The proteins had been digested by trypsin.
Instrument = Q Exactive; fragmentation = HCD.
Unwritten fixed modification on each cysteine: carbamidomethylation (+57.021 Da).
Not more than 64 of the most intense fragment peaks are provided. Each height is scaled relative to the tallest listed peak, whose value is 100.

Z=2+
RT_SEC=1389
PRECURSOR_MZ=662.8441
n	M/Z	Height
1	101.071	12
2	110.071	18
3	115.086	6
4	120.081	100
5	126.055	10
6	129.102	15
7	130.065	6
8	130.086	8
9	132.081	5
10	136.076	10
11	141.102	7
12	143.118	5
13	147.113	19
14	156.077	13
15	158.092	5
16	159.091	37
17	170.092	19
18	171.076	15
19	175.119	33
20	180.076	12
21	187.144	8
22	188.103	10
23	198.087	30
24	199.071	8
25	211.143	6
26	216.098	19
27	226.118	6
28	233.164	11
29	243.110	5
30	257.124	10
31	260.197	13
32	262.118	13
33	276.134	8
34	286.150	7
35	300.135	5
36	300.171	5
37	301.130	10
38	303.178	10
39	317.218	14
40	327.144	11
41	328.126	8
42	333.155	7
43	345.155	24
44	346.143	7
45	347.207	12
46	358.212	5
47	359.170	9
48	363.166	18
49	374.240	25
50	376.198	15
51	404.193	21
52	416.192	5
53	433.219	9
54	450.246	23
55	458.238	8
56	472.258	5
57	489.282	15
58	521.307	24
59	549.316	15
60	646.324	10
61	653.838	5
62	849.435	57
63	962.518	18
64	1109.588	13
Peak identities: 175.119 y1 +R, 303.178 y2 +Q, 450.246 y3 +F, 549.316 y4 +V, 849.435 y6 +WN, 962.518 y7 +L, 1109.588 y8 +F, 216.098 b2 +QS, 363.166 b3 +F, 158.092 y1-NH3, 286.150 y2-NH3, 433.219 y3-NH3, 646.324 y5-NH3, 198.087 b2-H2O, 199.071 b2-NH3, 345.155 b3-H2O, 346.143 b3-NH3, 458.238 b4-H2O, 101.071 a1, 188.103 a2, 653.838 precursor-H2O^2, 276.134 int. FQ, 300.171 int. LW, 301.130 int. WN, 120.081 imm. F, 159.091 imm. W
Sequence: QSFLWNVFQR, probability 99%
Formula: C63H89N17O15
Monoisotopic mass: 1323.6724 Da
Precursor mass error: +0.9 ppm
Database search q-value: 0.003
Protein match: Programmed cell death protein 6 (PDCD6, O75340)
Taxon: Homo sapiens
Cleavage: one end was not made by the enzyme